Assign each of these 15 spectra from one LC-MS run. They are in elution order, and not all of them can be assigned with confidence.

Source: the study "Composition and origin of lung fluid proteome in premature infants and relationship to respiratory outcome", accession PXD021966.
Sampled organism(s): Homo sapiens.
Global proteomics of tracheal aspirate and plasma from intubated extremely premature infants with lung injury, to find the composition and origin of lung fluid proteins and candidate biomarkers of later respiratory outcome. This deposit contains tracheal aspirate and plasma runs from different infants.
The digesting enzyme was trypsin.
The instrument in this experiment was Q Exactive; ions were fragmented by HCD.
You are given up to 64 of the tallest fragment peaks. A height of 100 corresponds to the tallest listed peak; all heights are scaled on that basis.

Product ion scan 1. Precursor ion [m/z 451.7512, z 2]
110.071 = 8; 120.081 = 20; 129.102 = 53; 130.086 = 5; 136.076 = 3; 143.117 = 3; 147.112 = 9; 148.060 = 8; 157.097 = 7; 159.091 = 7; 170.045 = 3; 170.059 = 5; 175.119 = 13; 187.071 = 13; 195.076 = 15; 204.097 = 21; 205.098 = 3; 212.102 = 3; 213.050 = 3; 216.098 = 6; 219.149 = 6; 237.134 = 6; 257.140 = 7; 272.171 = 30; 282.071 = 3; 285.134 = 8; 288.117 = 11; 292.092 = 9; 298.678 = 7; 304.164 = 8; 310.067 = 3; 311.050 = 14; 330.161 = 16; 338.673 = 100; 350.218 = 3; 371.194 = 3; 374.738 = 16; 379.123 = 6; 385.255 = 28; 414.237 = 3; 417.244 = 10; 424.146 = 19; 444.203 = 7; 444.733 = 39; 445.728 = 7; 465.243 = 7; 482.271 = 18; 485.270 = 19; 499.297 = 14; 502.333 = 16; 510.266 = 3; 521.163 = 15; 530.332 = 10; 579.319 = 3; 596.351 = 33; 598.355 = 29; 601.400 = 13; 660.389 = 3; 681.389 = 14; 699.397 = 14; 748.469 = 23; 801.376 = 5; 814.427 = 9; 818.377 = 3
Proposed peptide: KVADALTNA
Certainty: 0.75
Neutral mass: 901.488 Da
Marked peaks:
- 187.07: y2-NH3
- 204.10: y2
- 288.12: y3-NH3
- 414.24: b4
- 485.27: b5
- 598.36: b6
- 681.39: b7-H2O
- 699.40: b7

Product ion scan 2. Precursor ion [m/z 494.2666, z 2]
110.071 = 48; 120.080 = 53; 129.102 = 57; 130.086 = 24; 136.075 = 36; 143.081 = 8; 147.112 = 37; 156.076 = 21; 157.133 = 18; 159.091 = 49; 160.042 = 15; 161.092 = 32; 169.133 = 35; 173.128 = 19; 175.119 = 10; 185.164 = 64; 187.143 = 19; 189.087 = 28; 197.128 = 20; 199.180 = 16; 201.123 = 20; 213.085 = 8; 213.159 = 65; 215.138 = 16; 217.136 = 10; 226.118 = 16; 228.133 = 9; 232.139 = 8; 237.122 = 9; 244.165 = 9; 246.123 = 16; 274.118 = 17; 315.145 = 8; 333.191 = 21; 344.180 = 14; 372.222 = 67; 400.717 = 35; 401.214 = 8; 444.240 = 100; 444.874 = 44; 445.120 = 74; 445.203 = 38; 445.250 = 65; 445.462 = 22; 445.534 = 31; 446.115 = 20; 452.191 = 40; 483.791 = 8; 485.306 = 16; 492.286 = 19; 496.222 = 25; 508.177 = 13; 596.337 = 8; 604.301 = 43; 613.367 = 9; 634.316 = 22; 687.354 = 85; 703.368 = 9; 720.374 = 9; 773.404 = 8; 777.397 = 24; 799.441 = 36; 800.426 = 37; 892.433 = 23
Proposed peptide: TSWQIPQK
Certainty: 0.99
Formula: C45H70N12O13 | Precursor mass error: +0.1 ppm | Neutral mass: 986.519 Da
Marked peaks:
- 129.10: y1-H2O
- 130.09: y1-NH3
- 147.11: y1
- 159.09: immonium W
- 161.09: a2
- 189.09: b2
- 372.22: y3
- 485.31: y4
- 596.34: y5-NH3
- 613.37: y5
- 799.44: y6

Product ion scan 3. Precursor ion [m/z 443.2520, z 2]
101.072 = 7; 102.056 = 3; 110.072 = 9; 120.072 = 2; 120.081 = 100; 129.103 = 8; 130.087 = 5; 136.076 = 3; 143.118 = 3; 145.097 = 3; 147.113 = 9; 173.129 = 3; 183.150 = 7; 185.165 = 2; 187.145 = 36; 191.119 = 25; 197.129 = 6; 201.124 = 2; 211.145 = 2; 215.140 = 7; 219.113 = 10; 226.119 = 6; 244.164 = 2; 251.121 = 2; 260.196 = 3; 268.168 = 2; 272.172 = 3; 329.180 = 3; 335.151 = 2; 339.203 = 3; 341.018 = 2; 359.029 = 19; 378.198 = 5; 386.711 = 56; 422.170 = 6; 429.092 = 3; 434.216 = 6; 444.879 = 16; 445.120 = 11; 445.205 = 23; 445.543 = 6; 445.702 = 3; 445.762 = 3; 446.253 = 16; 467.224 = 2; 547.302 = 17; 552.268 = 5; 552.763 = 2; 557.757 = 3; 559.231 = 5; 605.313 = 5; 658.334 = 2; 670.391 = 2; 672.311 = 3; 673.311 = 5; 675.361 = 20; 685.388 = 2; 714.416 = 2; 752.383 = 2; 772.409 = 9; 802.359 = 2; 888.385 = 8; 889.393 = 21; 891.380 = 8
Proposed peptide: LPQLVC[Carbamidomethyl]R
Certainty: 0.98
Formula: C38H68N12O10S | Precursor mass error: -0.9 ppm | Neutral mass: 884.489 Da
Marked peaks:
- 101.07: immonium Q
- 183.15: a2
- 211.15: b2
- 335.15: y2
- 339.20: b3
- 378.20: y6-NH3^2
- 386.71: y6^2
- 434.22: y3
- 547.30: y4
- 658.33: y5-NH3
- 675.36: y5
- 772.41: y6

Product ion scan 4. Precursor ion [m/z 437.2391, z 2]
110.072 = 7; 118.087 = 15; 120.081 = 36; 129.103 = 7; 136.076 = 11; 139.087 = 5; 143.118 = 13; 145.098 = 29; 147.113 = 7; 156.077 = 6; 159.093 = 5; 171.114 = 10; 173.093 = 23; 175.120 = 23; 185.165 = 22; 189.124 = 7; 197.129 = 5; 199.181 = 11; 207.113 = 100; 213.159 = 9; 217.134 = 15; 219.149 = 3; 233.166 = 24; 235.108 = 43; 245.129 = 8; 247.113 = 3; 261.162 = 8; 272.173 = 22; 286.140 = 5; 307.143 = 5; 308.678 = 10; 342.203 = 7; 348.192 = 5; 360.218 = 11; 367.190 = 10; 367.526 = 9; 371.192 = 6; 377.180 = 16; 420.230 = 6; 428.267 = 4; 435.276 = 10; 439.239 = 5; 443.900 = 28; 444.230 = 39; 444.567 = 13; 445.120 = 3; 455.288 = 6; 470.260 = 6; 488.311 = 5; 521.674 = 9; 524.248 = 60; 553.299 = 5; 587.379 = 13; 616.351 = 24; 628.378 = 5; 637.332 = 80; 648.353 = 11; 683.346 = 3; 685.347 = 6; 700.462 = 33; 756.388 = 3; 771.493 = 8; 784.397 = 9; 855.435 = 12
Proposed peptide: VADALTNAV
Certainty: 0.65
Neutral mass: 872.464 Da
Marked peaks:
- 118.09: y1
- 143.12: a2
- 171.11: b2
- 189.12: y2
- 286.14: b3
- 470.26: b5
- 553.30: b6-H2O
- 685.35: b7
- 756.39: b8

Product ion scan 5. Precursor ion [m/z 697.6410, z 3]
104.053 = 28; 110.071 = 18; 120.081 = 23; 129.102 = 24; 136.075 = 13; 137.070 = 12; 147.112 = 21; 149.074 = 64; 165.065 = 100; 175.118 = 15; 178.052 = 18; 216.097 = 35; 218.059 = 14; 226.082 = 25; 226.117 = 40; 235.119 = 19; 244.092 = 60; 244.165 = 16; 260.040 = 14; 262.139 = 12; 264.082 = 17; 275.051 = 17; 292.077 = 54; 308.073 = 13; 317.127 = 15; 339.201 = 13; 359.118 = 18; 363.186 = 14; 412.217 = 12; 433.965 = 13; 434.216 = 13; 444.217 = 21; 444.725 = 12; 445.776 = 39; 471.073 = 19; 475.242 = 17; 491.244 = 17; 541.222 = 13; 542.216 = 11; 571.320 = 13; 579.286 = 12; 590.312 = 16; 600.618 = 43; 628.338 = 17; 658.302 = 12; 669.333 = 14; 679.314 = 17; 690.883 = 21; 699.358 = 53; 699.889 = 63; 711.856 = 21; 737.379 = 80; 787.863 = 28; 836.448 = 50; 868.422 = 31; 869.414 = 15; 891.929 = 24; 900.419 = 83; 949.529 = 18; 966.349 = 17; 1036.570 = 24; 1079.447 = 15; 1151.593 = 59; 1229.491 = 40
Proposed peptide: MC[Carbamidomethyl]PQLQ[Deamidated]QYEM[Oxidation]HGPEGLR
Certainty: 0.35
Competing matches: MC[Carbamidomethyl]PQLQQ[Deamidated]YEM[Oxidation]HGPEGLR (0.35)
The doubt is over which residue is modified.
Neutral mass: 2089.901 Da
Marked peaks for the leading candidate:
- 104.05: immonium M
- 110.07: immonium H
- 136.08: immonium Y
- 175.12: y1
- 264.08: a2
- 292.08: b2
- 571.32: y5
- 600.62: y15^3
- 628.34: y6
- 787.86: y13^2
- 868.42: y15-CH4SO^2
- 900.42: y15^2

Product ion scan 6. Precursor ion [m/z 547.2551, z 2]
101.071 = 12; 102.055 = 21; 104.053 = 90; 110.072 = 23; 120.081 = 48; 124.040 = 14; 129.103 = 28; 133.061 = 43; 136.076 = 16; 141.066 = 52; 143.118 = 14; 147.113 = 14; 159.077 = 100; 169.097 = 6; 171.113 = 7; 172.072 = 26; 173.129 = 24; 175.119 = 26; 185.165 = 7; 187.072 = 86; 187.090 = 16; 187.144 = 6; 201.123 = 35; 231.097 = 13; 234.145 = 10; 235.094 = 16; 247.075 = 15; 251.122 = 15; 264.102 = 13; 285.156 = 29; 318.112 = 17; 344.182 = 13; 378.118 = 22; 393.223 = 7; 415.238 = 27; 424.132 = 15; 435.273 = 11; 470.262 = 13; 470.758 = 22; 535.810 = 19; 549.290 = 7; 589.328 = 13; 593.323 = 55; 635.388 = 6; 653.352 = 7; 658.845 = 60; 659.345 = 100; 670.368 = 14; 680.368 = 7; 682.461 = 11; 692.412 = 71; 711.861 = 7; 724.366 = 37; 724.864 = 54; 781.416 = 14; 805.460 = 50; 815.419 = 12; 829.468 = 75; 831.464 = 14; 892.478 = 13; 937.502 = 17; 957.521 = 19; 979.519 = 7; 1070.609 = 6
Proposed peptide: TELLNVC[Carbamidomethyl]MN
Certainty: 0.70
Neutral mass: 1092.496 Da
Marked peaks:
- 102.06: immonium E
- 104.05: immonium M
- 133.06: y1
- 231.10: b2
- 247.08: y2-NH3
- 264.10: y2
- 344.18: b3
- 424.13: y3
- 653.35: b6-NH3

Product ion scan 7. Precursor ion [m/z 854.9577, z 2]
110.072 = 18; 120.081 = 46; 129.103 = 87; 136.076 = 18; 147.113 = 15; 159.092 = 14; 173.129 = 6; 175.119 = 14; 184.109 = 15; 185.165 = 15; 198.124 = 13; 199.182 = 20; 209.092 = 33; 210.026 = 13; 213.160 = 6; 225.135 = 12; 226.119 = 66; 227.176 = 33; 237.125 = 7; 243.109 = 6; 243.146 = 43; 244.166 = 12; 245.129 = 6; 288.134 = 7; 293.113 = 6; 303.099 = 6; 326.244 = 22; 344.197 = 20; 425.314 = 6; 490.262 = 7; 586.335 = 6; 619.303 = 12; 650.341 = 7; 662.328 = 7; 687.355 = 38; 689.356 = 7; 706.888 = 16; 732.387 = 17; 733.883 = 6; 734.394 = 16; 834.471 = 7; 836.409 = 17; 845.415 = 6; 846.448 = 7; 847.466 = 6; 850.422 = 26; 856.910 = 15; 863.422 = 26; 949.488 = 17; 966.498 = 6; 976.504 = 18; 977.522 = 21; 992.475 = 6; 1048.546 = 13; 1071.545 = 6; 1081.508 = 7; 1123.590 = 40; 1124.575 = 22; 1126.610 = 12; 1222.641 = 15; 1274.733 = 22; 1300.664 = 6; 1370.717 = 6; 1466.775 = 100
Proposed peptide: NKPFVFLMIEQNTK
Certainty: 0.99
Formula: C79H125N19O21S | Precursor mass error: -0.6 ppm | Neutral mass: 1707.901 Da
Marked peaks:
- 120.08: immonium F
- 129.10: y1-H2O
- 147.11: y1
- 225.14: b2-H2O
- 226.12: b2-NH3
- 243.11: int QN
- 243.15: b2
- 245.13: int PF
- 344.20: y3-H2O
- 490.26: y4
- 586.34: b5
- 619.30: y5
- 732.39: y6
- 733.88: y12^2
- 845.42: y7-H2O
- 846.45: precursor-NH3^2
- 863.42: y7
- 976.50: y8
- 977.52: b8
- 1123.59: y9
- 1222.64: y10
- 1466.78: y12

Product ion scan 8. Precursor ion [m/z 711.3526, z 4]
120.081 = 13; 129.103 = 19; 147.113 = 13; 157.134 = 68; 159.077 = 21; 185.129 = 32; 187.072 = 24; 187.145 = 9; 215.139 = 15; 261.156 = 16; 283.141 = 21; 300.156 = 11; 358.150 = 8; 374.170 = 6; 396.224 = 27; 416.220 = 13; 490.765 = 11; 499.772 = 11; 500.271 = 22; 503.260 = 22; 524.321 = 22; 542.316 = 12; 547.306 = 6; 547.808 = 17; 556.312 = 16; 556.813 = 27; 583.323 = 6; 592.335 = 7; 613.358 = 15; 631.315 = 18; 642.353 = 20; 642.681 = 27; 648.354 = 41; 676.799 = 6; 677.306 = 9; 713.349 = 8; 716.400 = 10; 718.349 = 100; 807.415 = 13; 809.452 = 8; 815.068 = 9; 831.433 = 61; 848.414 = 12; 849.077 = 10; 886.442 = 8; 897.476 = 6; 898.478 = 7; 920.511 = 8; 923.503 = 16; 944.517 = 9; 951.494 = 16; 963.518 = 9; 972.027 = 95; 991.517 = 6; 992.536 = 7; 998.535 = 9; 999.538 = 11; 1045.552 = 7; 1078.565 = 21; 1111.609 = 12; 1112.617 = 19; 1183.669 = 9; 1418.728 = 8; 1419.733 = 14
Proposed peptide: DALTNAVAHVDDM[Oxidation]PNALSALSDLHAHK
Certainty: 0.65
Competing matches: DALTNAVAHVDDMP[Oxidation]NALSALSDLHAHK (0.15); DALTNAVAH[Oxidation]VDDMPNALSALSDLHAHK (0.05)
The doubt is over which residue is modified.
Neutral mass: 2841.381 Da
Marked peaks for the leading candidate:
- 129.10: y1-H2O
- 147.11: y1
- 159.08: a2
- 187.07: b2
- 300.16: b3
- 676.80: b13-NH3^2
- 677.31: b13-NH3^2+i
- 807.42: y7
- 848.41: y24^3
- 1078.57: y10

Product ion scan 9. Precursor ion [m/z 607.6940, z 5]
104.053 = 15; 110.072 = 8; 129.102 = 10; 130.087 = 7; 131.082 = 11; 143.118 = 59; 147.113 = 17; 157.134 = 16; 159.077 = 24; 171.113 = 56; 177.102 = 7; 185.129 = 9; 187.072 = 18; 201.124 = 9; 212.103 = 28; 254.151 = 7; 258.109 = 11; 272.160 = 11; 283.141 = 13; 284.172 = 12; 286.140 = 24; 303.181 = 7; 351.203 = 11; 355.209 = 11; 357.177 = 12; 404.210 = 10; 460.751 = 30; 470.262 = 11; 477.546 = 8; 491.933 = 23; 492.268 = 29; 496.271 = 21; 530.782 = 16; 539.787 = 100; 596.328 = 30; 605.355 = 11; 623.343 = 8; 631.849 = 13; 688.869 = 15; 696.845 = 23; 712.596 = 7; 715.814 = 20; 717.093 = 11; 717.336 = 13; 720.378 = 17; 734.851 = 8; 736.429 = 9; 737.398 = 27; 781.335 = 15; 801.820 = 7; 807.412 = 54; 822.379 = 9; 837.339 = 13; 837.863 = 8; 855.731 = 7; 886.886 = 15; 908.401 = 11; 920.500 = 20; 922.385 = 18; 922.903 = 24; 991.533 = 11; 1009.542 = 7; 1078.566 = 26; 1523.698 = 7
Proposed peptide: VADALTNAVAHVDDMPNALSALSDLHAHK plus a calcium ion in place of two protons (+37.947 Da), site not determined
Certainty: 0.90
Neutral mass: 3033.434 Da
Marked peaks:
- 104.05: immonium M
- 110.07: immonium H
- 129.10: y1-H2O
- 130.09: y1-NH3
- 131.08: int SA-CO
- 143.12: a2
- 147.11: y1
- 157.13: int AL-CO
- 159.08: int SA
- 171.11: b2
- 185.13: int AL
- 187.07: int AD
- 201.12: int LS
- 212.10: int PN
- 254.15: int ALS-H2O
- 258.11: int ADA
- 272.16: int ALS
- 283.14: int PNA
- 284.17: y2
- 286.14: b3
- 303.18: y5^2
- 355.21: y3
- 357.18: b4
- 404.21: y7^2
- 460.75: y8^2
- 470.26: b5
- 491.93: y14^3
- 492.27: y4
- 496.27: y9^2
- 530.78: y10-H2O^2
- 539.79: y10^2
- 596.33: y11^2
- 605.36: y5
- 631.85: y12^2
- 688.87: y13^2
- 715.81: b14^2
- 720.38: y6
- 737.40: y14^2
- 781.34: b15^2
- 807.41: y7
- 855.73: y24^3
- 886.89: b17^2
- 920.50: y8
- 991.53: y9
- 1078.57: y10

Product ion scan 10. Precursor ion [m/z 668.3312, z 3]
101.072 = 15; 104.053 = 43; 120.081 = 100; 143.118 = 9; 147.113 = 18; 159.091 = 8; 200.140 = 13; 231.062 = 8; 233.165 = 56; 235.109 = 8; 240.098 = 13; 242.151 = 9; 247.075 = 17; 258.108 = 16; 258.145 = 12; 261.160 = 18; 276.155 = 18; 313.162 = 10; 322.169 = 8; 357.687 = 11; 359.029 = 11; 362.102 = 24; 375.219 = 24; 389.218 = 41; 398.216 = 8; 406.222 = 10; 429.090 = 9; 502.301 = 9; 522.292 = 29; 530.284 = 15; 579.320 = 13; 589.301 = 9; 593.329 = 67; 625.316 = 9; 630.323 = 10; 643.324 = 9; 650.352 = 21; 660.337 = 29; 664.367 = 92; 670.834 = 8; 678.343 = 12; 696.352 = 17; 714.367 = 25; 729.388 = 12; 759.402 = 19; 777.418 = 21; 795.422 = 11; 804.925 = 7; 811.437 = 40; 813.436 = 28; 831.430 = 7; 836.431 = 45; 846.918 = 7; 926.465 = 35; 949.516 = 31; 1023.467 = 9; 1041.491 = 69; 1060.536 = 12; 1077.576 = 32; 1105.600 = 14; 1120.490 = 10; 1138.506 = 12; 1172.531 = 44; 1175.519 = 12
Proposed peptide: EQLK[Hex]AVMDDFAAFVEK
Certainty: 0.90
Formula: C89H139N19O31S | Precursor mass error: +5.6 ppm | Neutral mass: 2001.972 Da
Marked peaks:
- 101.07: immonium Q
- 104.05: immonium M
- 120.08: immonium F
- 147.11: y1
- 231.06: int DD
- 240.10: b2-H2O
- 242.15: int QL
- 247.08: int MD
- 258.11: b2
- 258.15: y2-H2O
- 276.16: y2
- 322.17: b4-H2O^2
- 357.69: b5-H2O^2
- 362.10: int MDD
- 389.22: int AAFV
- 406.22: y7^2
- 522.29: y4
- 593.33: y5
- 625.32: y15^3
- 643.32: b4-H2O
- 664.37: y6
- 714.37: b5-H2O
- 811.44: y7
- 813.44: b6-H2O
- 926.47: y8
- 1041.49: y9
- 1172.53: y10
- 1175.52: b9-NH3

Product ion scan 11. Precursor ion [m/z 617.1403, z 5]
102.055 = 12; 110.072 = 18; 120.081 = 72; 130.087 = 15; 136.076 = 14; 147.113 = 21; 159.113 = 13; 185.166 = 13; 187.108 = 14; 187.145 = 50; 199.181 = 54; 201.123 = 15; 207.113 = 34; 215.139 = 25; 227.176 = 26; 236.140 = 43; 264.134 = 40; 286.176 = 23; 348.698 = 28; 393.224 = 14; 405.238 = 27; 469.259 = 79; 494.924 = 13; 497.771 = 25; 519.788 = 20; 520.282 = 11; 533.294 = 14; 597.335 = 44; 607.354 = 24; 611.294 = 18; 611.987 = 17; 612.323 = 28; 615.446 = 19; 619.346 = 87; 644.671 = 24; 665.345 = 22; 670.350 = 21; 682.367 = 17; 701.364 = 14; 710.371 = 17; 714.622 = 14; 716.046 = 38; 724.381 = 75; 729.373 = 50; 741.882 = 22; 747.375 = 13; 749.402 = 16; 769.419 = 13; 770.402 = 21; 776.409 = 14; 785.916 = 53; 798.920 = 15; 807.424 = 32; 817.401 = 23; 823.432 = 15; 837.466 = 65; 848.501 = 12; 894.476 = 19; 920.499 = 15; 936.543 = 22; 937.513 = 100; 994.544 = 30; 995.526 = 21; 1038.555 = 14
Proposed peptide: LLSHC[Carbamidomethyl]LLVTLAAH[Carbamidomethyl]LPAEFTPAVHASLDK
Certainty: 0.60
Competing matches: LLSHC[Carbamidomethyl]LLVTLAAHLPAE[Carbamidomethyl]FTPAVHASLDK (0.10)
The doubt is over which residue is modified.
Neutral mass: 3080.665 Da
Marked peaks for the leading candidate:
- 102.06: immonium E
- 110.07: immonium H
- 120.08: immonium F
- 130.09: y1-NH3
- 147.11: y1
- 187.15: int TL-CO
- 199.18: a2
- 201.12: int LS
- 215.14: int TL
- 227.18: b2
- 286.18: int TLA
- 469.26: y9^2
- 494.92: y14^3
- 519.79: y10^2
- 533.29: y5
- 611.29: b5
- 644.67: y18^3
- 670.35: y6
- 682.37: y19^3
- 716.05: y20^3
- 724.38: b6
- 741.88: y14^2
- 769.42: y7
- 823.43: y8-NH3
- 837.47: b7
- 936.54: b8
- 937.51: y9
- 1038.56: y10

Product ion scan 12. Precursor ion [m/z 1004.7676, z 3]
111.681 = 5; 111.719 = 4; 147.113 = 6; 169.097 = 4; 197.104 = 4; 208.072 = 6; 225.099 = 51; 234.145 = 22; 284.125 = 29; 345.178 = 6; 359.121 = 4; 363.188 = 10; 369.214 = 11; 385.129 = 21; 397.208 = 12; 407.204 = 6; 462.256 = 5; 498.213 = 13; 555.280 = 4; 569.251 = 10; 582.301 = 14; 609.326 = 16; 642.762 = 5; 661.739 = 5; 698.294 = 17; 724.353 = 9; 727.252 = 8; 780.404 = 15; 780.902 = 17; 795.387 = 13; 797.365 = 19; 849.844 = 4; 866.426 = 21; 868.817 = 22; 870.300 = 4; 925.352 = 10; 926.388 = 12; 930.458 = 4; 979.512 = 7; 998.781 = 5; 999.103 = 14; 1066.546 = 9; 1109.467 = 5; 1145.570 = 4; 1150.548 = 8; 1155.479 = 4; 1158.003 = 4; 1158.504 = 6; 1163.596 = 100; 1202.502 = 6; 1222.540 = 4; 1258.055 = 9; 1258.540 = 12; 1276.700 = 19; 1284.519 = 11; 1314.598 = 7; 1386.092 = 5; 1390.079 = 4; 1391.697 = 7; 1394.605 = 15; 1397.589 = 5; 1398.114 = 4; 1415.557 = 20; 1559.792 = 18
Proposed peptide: SHC[Carbamidomethyl]IAEVENDEMPADLPSLAADFVESK and a calcium ion in place of two protons (+37.947 Da), position not fixed by the fragments
Certainty: 0.90
Neutral mass: 3011.281 Da
Marked peaks:
- 147.11: y1
- 169.10: int PA
- 197.10: a2
- 225.10: b2
- 234.15: y2
- 284.13: int PAD
- 345.18: y3-H2O
- 359.12: int END
- 363.19: y3
- 369.21: int PSLA
- 385.13: b3
- 397.21: int PADL
- 462.26: y4
- 498.21: b4
- 555.28: int PSLAAD
- 569.25: b5
- 582.30: y11^2
- 609.33: y5
- 661.74: b11^2
- 698.29: b6
- 724.35: y6
- 727.25: b12^2
- 780.40: y15^2
- 780.90: y15^2+i
- 795.39: y7
- 797.37: b7
- 866.43: y8
- 868.82: b15^2
- 925.35: b16^2
- 979.51: y9
- 998.78: precursor-H2O^3
- 999.10: precursor-NH3^3
- 1066.55: y10
- 1109.47: b20^2
- 1145.57: y11-H2O
- 1155.48: b10
- 1158.00: y21^2
- 1158.50: y21^2+i
- 1163.60: y11
- 1202.50: b22^2
- 1222.54: y22^2
- 1258.06: y23^2
- 1276.70: y12
- 1314.60: y24^2
- 1386.09: y25-NH3^2
- 1390.08: b25^2
- 1391.70: y13
- 1394.61: y25^2
- 1559.79: y15

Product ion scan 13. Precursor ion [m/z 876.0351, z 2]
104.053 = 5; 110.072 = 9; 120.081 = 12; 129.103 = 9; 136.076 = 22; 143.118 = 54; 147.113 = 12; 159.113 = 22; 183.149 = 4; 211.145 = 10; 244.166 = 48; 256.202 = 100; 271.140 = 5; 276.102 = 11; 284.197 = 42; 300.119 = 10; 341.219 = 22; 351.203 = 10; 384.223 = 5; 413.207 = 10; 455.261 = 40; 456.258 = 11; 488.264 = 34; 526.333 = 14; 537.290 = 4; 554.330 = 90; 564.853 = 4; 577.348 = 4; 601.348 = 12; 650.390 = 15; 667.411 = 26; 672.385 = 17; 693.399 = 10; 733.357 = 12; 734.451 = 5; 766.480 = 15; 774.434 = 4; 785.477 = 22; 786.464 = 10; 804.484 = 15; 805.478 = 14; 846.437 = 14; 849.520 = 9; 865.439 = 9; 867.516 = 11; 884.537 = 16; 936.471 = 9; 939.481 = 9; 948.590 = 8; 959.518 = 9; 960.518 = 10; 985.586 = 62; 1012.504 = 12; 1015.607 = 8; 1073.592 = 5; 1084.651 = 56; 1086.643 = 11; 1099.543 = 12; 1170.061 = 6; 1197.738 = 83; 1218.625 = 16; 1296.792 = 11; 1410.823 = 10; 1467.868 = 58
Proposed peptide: [Carbamidomethyl]-LLGNVLVTVLAIHFGK
Certainty: 0.65
Neutral mass: 1750.056 Da
Marked peaks:
- 110.07: immonium H
- 120.08: immonium F
- 129.10: y1-H2O
- 143.12: a1
- 147.11: y1
- 256.20: a2
- 271.14: int GNV
- 284.20: b2
- 341.22: b3
- 351.20: y3
- 384.22: int LGNV
- 455.26: b4
- 488.26: y4
- 526.33: a5
- 554.33: b5
- 601.35: y5
- 650.39: b6-NH3
- 667.41: b6
- 672.39: y6
- 766.48: b7
- 785.48: y7
- 849.52: b8-H2O
- 884.54: y8
- 948.59: b9-H2O
- 985.59: y9
- 1084.65: y10
- 1197.74: y11
- 1296.79: y12
- 1467.87: y14

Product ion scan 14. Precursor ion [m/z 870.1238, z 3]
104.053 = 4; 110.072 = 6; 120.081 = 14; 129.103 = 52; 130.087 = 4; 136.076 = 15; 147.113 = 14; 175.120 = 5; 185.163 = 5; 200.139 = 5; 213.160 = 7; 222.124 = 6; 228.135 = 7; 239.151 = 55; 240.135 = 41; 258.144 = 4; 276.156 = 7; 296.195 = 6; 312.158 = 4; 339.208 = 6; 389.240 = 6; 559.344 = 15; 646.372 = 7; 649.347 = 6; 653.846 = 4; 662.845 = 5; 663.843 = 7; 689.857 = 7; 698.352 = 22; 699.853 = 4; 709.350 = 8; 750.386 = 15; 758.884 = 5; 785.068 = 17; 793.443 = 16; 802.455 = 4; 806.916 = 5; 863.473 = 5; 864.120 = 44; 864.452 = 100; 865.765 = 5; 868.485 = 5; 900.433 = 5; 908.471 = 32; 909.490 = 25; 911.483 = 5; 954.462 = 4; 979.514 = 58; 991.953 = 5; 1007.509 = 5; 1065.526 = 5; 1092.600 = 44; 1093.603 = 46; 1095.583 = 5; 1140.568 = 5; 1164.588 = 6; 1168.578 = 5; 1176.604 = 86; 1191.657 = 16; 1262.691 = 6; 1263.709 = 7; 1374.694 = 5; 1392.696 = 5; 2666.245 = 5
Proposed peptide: QKPQITEEQLEAVIADFSGLLEK and a sodium ion in place of a proton (+21.982 Da), position not fixed by the fragments
Certainty: 0.90
Neutral mass: 2607.350 Da
Marked peaks:
- 120.08: immonium F
- 129.10: y1-H2O
- 130.09: y1-NH3
- 147.11: y1
- 185.16: int VI-CO
- 213.16: int VI
- 239.15: b2-H2O
- 240.14: b2-NH3
- 258.14: y2-H2O
- 276.16: y2
- 389.24: y3
- 559.34: y5
- 646.37: y6
- 698.35: y13-H2O^2
- 709.35: b12^2
- 758.88: b13^2
- 793.44: y7
- 806.92: b14-NH3^2
- 864.12: precursor-H2O^3
- 864.45: precursor-NH3^3
- 908.47: y8
- 979.51: y9
- 1007.51: y18^2
- 1065.53: b9-NH3
- 1092.60: y10
- 1093.60: y10+i
- 1176.60: y21^2
- 1191.66: y11
- 1262.69: y12

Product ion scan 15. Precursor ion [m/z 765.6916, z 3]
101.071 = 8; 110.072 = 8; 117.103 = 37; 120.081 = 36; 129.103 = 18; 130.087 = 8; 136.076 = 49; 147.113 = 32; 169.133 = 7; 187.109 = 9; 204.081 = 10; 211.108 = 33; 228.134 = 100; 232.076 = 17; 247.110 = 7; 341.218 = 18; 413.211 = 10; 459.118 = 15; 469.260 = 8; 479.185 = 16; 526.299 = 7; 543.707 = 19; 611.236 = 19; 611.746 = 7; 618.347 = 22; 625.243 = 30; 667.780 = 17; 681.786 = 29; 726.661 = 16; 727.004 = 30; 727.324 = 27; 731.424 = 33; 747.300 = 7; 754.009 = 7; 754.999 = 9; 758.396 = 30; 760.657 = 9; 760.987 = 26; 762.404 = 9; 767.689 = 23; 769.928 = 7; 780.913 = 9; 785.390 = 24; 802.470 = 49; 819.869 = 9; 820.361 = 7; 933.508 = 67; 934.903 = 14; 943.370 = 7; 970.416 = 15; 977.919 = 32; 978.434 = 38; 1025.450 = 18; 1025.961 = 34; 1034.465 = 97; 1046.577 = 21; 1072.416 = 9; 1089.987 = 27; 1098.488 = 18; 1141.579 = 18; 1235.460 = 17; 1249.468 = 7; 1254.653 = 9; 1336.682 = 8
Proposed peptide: VQLSNDFDEYIMAIEQTIK + a calcium ion in place of two protons (+37.947 Da) (site open)
Certainty: 0.90
Neutral mass: 2294.053 Da
Marked peaks:
- 101.07: immonium Q
- 120.08: immonium F
- 129.10: y1-H2O
- 130.09: y1-NH3
- 136.08: immonium Y
- 147.11: y1
- 211.11: b2-NH3
- 228.13: b2
- 341.22: b3
- 618.35: y5
- 731.42: y6
- 802.47: y7
- 819.87: y13^2
- 933.51: y8
- 977.92: y16^2
- 1025.45: y17-H2O^2
- 1025.96: y17-NH3^2
- 1034.47: y17^2
- 1046.58: y9
- 1089.99: y18-NH3^2
- 1098.49: y18^2
- 1249.47: b10